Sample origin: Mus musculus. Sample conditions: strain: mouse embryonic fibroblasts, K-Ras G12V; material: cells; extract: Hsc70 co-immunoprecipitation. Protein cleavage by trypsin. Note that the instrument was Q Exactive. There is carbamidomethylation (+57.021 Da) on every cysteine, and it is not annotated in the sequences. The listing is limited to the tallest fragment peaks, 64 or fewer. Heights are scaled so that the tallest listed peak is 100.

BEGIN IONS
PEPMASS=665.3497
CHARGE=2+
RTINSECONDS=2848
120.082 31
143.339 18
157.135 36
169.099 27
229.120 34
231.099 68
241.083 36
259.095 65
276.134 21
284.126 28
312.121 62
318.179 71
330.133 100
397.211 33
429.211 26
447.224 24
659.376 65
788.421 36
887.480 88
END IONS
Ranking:
- EEAIVELVENGK [0.99]
Modified residues: none
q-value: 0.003
Species: Mus musculus
Neutral mass: 1328.685 Da
Termini: one end was not made by the enzyme
Order not shown by the fragments: L7-V8, N10-K12
Ion assignments: 330.133 (b3); 887.480 (y8); 318.179 (y3); 231.099 (a2); 659.376 (y6); 259.095 (b2); 312.121 (b3-H2O); 788.421 (y7); 241.083 (b2-H2O); 229.120 (internal-VE); 429.211 (y4-H2O); 447.224 (y4)